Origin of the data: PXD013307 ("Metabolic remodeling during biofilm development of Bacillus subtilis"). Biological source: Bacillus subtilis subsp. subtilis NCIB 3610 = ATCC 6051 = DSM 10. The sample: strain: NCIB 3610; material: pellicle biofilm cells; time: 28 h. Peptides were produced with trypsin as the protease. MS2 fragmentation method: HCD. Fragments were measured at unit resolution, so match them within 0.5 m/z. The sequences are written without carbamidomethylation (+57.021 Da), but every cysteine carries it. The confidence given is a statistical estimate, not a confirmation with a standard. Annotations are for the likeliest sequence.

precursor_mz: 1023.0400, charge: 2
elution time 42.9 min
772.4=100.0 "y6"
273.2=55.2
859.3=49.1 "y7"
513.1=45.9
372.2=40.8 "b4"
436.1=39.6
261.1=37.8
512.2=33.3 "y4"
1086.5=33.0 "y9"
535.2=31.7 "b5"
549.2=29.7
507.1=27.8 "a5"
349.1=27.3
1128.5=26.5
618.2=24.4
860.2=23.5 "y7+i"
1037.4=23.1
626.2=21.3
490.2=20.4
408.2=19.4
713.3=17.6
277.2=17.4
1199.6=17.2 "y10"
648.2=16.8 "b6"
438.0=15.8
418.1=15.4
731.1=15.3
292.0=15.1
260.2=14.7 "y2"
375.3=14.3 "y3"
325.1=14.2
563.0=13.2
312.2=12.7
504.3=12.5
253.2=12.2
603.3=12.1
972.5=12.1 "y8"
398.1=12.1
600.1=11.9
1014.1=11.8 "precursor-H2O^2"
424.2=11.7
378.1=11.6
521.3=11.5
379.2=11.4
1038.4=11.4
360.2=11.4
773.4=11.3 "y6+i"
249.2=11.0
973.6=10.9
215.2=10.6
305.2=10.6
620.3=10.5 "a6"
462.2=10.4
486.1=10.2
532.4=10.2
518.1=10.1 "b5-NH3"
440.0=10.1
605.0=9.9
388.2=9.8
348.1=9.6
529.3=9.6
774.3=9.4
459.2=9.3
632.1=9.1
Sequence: VSGQYITPINISPYHDIK
Certainty: confident, 99%
Other contenders: none in contention
Molecular formula: C94H145N23O28; Intensity explained: 37%; Bond coverage: 11 of 17; Protein: Uncharacterized protein YddM (yddM, P96650); Location: 49-66; Measured neutral mass: 2044.065 Da; Residues whose order the peaks leave open: V1-Q4, T7-P8, P13-Y14, I17-K18